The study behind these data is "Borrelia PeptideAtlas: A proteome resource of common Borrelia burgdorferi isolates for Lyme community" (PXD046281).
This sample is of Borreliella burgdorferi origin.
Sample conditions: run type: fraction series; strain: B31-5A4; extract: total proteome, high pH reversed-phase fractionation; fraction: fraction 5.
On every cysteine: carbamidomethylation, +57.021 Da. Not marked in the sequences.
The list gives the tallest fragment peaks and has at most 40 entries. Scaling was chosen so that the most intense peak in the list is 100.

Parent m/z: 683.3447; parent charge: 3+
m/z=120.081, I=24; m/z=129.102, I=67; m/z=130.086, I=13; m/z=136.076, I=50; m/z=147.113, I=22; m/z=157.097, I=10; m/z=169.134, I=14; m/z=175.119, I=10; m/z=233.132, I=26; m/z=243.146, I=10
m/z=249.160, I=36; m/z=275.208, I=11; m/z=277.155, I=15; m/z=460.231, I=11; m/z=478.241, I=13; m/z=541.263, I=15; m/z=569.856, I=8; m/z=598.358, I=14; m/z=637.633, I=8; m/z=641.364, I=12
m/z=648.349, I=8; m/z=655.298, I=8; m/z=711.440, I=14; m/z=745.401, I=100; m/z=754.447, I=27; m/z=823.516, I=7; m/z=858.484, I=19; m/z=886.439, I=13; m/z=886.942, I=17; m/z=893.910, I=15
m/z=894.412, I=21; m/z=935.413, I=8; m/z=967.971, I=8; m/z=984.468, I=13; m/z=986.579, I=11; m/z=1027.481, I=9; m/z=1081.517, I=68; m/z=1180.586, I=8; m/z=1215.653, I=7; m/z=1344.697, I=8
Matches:
* IYAQNNENDKLPGIW(+15.99)TR: very high
Precursor mass error: -0.0 ppm
Intensity explained: 42%
Assigned peaks:
136.076	Y immonium
175.119	y1
249.160	a2
277.155	b2
460.231	y3-H2O
478.241	y3
648.349	y5
745.401	y6
858.484	y7
886.439	y15++
886.942	b15++
967.971	y16++
986.579	y8
1215.653	y10
1344.697	y11